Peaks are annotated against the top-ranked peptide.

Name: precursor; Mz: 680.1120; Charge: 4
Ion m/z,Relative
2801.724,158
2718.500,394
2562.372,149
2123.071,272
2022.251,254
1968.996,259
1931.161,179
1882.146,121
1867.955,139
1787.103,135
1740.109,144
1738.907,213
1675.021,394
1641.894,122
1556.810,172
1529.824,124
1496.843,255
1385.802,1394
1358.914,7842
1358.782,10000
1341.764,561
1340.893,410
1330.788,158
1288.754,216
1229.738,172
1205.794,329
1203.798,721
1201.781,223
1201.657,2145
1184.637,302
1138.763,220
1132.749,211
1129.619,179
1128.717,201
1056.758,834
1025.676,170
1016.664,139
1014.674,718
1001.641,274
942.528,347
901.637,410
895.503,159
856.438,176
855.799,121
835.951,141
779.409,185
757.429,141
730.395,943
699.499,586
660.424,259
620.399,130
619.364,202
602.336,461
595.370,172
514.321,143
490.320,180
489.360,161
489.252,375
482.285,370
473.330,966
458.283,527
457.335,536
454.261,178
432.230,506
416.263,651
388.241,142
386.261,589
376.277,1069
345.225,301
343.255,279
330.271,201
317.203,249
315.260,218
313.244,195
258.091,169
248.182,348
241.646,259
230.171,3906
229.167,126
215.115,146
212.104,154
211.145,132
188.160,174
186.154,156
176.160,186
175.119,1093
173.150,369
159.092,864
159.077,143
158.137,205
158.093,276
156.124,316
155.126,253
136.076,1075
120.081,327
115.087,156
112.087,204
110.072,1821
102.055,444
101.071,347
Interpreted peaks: 101.071: Q immonium, 102.055: E immonium, 110.072: H immonium, 112.087: R-NH3 immonium, 136.076: Y immonium, 158.093: y1-NH3+, 175.119: y1+, 230.171: tag ion, 241.646: y4++, 345.225: y3+, 457.335: b2+, 482.285: y4+, 595.370: y5+, 620.399: b3+, 1738.907: y15+, 1867.955: y16+, 1968.996: y17+, 2123.071: b16+
Likeliest peptide: VK[TMT6plex]YETELAMRQSVENDIHGLR 0.90
Modifications: a TMT 6/10/11-plex tag on K2; Theoretical neutral mass: 2716.4169 Da; From protein: Keratin, type I cytoskeletal 18 (KRT18, P05783); Position in protein: 166-186; Species: Homo sapiens; Stretches of unproven order: V1-K2, L7-D16, G19-L20
Another precursor seems to contribute: [TMT6plex]-SDGLQWSAEQPC[Carbamidomethyl]NPSK[TMT6plex]PK[TMT6plex] [z=4] - 376.277: y1+, 432.230: b2+, 473.330: y2+, 489.252: b3+, 602.336: b4+, 730.395: b5+, 1014.674: y5+, 1128.717: y6+, 1288.754: y7+, 1385.802: y8+

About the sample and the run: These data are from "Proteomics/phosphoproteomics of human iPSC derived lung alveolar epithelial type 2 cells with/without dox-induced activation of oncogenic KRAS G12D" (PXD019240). This sample is of Homo sapiens origin. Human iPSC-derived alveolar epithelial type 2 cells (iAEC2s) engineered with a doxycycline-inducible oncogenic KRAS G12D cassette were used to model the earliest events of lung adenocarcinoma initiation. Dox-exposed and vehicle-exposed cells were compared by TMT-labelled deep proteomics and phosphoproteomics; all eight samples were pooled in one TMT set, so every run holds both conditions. Conditions of this sample: strain: iPSC line with NKX2-1 GFP and SFTPC tdTomato reporters; material: iPSC-derived alveolar epithelial type 2 cells; genotype: doxycycline-inducible KRAS G12D in AAVS1; extract: whole proteome; tmt mix: doxycycline vs vehicle. Enzymatic digestion was performed using trypsin. MS/MS acquired on Q Exactive HF-X. The peak lists were processed by MaxQuant, which moves fragments of known charge to their 1+ m/z.